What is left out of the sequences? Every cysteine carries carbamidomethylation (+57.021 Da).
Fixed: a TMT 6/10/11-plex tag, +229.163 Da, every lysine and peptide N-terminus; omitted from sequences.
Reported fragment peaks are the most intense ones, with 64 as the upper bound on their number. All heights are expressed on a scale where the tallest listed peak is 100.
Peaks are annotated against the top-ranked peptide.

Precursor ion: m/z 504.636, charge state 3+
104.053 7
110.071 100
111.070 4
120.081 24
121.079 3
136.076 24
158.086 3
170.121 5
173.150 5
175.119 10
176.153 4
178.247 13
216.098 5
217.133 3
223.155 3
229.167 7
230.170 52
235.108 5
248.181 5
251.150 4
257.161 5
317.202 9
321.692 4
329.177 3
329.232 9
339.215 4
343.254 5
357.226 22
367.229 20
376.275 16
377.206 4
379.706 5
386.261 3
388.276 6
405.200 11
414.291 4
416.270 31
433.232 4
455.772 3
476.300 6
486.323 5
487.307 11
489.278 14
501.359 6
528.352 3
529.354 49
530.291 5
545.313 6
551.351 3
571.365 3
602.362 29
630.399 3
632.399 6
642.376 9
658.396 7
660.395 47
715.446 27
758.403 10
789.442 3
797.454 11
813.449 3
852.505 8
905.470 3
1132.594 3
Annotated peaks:
* 175.119 = y(1)+ +R
* 489.278 = y(4)+ +SQV
* 602.362 = y(5)+ +L
* 715.446 = y(6)+ +L
* 852.505 = y(7)+ +H
* 317.202 = b(1)+ +S
* 416.270 = b(2)+ +V
* 529.354 = b(3)+ +I
* 660.395 = b(4)+ +M
* 797.454 = b(5)+ +H
* 455.772 = b(6)++ +L
* 257.161 = y(2)-NH3+
* 388.276 = a(2)+
* 501.359 = a(3)+
* 632.399 = a(4)+
* 216.098 = internal SQ
* 223.155 = internal HL-CO
* 251.150 = internal HL
* 104.053 = imm. M
* 110.071 = imm. H
* 230.170 = whole tag
Top hit: SVIMHLLSQVR (confidence 99%)
Modified residues: only the fixed ones; Formula: C64[13C]4H119N18[15N]O17S; Explained intensity: 59%; Backbone bonds with an ion: 8 of 10; Protein match: Oxysterol-binding protein-related protein 9 (OSBPL9, Q96SU4); Residues: 373-383; Species: Homo sapiens; Neutral mass: 1510.886 Da

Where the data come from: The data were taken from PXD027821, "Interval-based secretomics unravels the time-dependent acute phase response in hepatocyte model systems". This one is from Homo sapiens. Sample details: material: secretome (cell culture supernatant). Protease for the digest: trypsin. For these measurements the instrument was Q Exactive.